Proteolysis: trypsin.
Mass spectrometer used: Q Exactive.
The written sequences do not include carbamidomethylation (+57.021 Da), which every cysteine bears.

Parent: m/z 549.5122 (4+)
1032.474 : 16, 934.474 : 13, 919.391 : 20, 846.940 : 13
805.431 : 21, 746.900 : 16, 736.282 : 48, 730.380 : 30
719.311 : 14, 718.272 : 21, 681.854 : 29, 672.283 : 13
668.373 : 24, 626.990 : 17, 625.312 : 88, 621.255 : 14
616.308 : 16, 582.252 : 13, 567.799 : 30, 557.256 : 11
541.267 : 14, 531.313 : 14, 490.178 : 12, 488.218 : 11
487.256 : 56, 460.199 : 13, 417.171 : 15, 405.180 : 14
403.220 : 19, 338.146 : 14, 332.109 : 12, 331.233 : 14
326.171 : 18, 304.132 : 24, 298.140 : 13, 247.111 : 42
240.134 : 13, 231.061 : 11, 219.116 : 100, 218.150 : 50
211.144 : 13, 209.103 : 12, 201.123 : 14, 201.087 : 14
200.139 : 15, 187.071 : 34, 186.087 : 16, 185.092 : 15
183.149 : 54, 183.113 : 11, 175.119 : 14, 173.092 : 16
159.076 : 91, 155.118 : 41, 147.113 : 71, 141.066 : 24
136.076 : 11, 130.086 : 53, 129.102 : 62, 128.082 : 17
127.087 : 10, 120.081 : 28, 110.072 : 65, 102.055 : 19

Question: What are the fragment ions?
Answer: y1 = 147.113, y2 = 218.150, y3 = 331.233, y5 = 531.313, y6 = 668.373, y7 = 805.431, y7²⁺ = 403.220, y8 = 934.474, y10²⁺ = 567.799, y11²⁺ = 625.312, y12²⁺ = 681.854, y13²⁺ = 730.380, y13³⁺ = 487.256, b2 = 247.111, b3 = 304.132, b4 = 405.180, b6 = 621.255, b7 = 736.282, y1-H2O = 129.102, y1-NH3 = 130.086, y2-H2O = 200.139, y2-NH3 = 201.123, y11-H2O²⁺ = 616.308, b2-CH4SO = 183.113, b3-CH4SO = 240.134, b5-H2O = 488.218, b6-CH4SO = 557.256, b7-CH4SO = 672.283, b7-H2O = 718.272, a2 = 219.116, int GT-H2O = 141.066, int GT = 159.076, int AE-CO = 173.092, int PI-CO = 183.149, int AE = 201.087, int HA = 209.103, int PI = 211.144, int DD = 231.061, int DPI = 326.171, int TDD = 332.109, int HAE = 338.146, immonium E = 102.055, immonium H = 110.072

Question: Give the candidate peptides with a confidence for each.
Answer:
1) M[Oxidation]VGTTDDPIDSLEHHAEIAK	99%

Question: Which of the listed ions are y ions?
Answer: y1, y2, y3, y5, y6, y7, y8, y10, y11, y12 and y13.

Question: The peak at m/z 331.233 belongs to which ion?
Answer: m/z 331.233 represents y3, namely the last 3 residues (IAK), charge 1+.